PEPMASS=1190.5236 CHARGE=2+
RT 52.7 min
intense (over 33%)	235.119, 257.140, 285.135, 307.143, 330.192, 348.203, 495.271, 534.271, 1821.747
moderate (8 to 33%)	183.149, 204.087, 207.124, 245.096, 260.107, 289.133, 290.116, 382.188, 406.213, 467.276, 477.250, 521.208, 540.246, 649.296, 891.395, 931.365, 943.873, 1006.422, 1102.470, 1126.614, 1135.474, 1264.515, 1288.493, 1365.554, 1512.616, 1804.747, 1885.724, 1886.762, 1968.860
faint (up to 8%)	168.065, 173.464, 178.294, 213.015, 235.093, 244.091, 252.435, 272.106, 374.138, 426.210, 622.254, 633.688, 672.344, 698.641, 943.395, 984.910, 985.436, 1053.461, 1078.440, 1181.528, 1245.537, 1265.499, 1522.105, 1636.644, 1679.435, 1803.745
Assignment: IPHFPM(ox)EFTEEDNQDGAVC(cam)K
Posterior probability: 99%
Modifications: oxidation on M6 and carbamidomethylation on C19 | Elemental formula: C102H150N26O36S2 | Theoretical neutral mass: 2379.0147 Da | Mass error: +7.5 ppm | Matched intensity: 82% | Bonds covered: 13 of 19 | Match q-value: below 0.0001 | Source protein: Clusterin (CLU, A0A6J2DAG9) | Precursor neutral mass: 2379.033 Da | Residues the ladder does not order: I1-H3, P5-E7, N13-Q14, C19-K20
Identified fragments:
- 183.149: a2
- 207.124: PH-CO internal
- 235.119: PH internal
- 244.091: QD internal
- 245.096: PM(ox) internal
- 257.140: HF-CO internal
- 260.107: VC(cam) internal
- 285.135: HF internal
- 289.133: y2-H2O
- 290.116: y2-NH3
- 307.143: y2
- 330.192: b3-H2O
- 348.203: b3
- 374.138: PM(ox)E internal
- 382.188: PHF internal
- 406.213: y3
- 467.276: a4
- 477.250: y4
- 495.271: b4
- 521.208: FPM(ox)E internal
- 534.271: y5
- 622.254: PM(ox)EFT internal
- 649.296: y6
- 891.395: y8
- 943.395: y16++
- 943.873: b16-NH3++
- 1006.422: y9
- 1135.474: y10
- 1181.528: p-H2O++
- 1245.537: b10
- 1264.515: y11
- 1365.554: y12
- 1512.616: y13
- 1821.747: y16-CH4SO
- 1885.724: y16
- 1886.762: b16-NH3

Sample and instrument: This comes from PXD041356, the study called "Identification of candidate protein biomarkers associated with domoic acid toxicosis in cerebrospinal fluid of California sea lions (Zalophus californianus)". Sample: Zalophus californianus. Sample details: material: cerebrospinal fluid; setting: stranded animals in rehabilitation, collected post-mortem. Proteins were proteolysed with trypsin. For these measurements the instrument was Orbitrap Fusion Lumos.